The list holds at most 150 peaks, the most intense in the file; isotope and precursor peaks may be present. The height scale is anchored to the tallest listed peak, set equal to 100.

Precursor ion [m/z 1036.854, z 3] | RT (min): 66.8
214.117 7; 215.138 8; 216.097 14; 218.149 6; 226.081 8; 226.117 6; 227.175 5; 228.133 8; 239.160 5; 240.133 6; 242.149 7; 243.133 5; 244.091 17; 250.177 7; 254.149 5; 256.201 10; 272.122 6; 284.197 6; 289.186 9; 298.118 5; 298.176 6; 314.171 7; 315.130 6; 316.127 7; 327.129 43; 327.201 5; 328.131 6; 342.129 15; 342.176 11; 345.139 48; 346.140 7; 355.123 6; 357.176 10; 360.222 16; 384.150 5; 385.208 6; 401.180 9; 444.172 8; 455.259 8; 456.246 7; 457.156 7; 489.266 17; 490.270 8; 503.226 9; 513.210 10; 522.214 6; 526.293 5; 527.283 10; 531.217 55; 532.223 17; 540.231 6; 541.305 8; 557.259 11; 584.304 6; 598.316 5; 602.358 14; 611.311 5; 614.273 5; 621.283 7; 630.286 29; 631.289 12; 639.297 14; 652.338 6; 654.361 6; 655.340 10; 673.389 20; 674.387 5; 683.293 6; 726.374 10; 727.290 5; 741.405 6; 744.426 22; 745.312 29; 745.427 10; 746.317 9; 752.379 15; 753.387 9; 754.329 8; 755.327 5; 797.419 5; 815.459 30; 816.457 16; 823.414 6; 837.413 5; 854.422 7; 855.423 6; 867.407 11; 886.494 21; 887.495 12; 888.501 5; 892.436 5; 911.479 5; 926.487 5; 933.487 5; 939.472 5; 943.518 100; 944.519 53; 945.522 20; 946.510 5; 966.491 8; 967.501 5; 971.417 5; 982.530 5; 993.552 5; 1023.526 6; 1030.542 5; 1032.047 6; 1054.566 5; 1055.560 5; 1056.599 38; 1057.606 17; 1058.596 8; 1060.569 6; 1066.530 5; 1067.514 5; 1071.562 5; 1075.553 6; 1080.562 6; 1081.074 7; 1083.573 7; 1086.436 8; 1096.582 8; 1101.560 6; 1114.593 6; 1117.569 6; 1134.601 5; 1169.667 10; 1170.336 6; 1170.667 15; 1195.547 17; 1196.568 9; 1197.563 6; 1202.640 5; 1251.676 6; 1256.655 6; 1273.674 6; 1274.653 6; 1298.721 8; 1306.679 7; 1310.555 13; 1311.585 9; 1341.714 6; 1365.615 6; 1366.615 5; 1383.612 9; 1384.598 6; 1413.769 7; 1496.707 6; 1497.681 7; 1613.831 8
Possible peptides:
1. [Carbamidomethyl]-GTEWVDPEDPTVIAENELLGAAAAIEAAAK (prob. 0.75)
2. anything else (prob. 0.25)
Assignments: int AAA = 214.117, int EL-CO = 215.138, b2+ = 216.097, y2+ = 218.149, int EN-H2O = 226.081, int LL = 227.175, int LGA = 242.149, int EL = 243.133, int EN = 244.091, int EAA = 272.122, int VIA = 284.197, y3+ = 289.186, int EW-H2O = 298.118, int PTV = 298.176, int IAE = 314.171, int AEN = 315.130, int EW = 316.127, b3-H2O+ = 327.129, int AAAI = 327.201, b3-H2O+ 13C = 328.131, int DPE = 342.129, b3+ = 345.139, b3+ 13C = 346.140, int NEL = 357.176, y4+ = 360.222, int AAIE = 385.208, int WVD = 401.180, int AENE = 444.172, int DPED = 457.156, y5+ = 489.266, y5+ 13C = 490.270, a4+ = 503.226, b4-H2O+ = 513.210, b4+ = 531.217, b4+ 13C = 532.223, int PEDPT = 540.231, b5+ = 630.286, b5+ 13C = 631.289, int PEDPTV = 639.297, y7+ = 673.389, y7+ 13C = 674.387, y8+ = 744.426, b6+ = 745.312, y8+ 13C = 745.427, b6+ 13C = 746.317, y9+ = 815.459, y9+ 13C = 816.457, y10+ = 886.494, y10+ 13C = 887.495, y10+ 13C2 = 888.501, y11-NH3+ = 926.487, y11+ = 943.518, y11+ 13C = 944.519, y11+ 13C2 = 945.522, b8+ = 971.417, y12+ = 1056.599, y12+ 13C = 1057.606, y22-H2O++ = 1060.569, b9+ = 1086.436, y14+ = 1298.721, b12+ = 1383.612

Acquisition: Conditions of this sample: material: lung. Protease for the digest: trypsin. The data were collected using HCD fragmentation.